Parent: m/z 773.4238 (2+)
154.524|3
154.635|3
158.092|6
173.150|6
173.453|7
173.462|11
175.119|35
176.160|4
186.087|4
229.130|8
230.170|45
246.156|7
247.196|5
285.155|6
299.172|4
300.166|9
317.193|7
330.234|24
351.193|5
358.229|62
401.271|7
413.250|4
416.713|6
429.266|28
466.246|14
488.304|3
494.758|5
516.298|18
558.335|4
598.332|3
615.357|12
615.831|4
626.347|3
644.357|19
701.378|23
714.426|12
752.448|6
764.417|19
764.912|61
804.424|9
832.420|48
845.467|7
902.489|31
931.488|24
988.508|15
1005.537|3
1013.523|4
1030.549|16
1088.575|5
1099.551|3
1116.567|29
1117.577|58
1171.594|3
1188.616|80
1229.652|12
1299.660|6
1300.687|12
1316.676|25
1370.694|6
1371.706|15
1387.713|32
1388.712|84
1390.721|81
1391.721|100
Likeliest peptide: [+229.1629]-QASQGMVGQLAAR (prob. 99%)
Elemental formula: C61[13C]4H113N20[15N]O20S
Theoretical neutral mass: 1544.8296 Da
Explained intensity: 65%
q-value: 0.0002
Source protein: RuvB-like 2 (RUVBL2, Q9Y230)
Position in protein: 41-53
Taxon: Homo sapiens
Observed mass: 1544.833 Da
Stretches of unproven order: none
Peak annotations:
158.092	y1-17
175.119	y1
186.087	internal QG
229.130	y2-17
230.170	whole tag
246.156	y2
285.155	internal VGQ
299.172	internal GQL
300.166	y3-17
317.193	y3
330.234	a1
358.229	b1
401.271	a2
413.250	y4-17
429.266	b2
488.304	a3
516.298	b3
558.335	y5
598.332	y6-17
615.357	y6
626.347	b4-18
644.357	b4
701.378	b5
714.426	y7
764.417	precursor-18(2+)
764.912	precursor-17(2+)
804.424	a6
832.420	b6
845.467	y8
902.489	y9
931.488	b7
988.508	b8
1013.523	y10-17
1030.549	y10
1088.575	a9
1099.551	b9-17
1116.567	b9
1117.577	y11
1171.594	y12-17
1188.616	y12
1229.652	b10
1300.687	b11

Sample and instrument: The sample comes from Homo sapiens. The sample: material: sperm from semen; clinical group: normal. Digestion: trypsin. Instrument used: Orbitrap Fusion. Fragmentation used: HCD.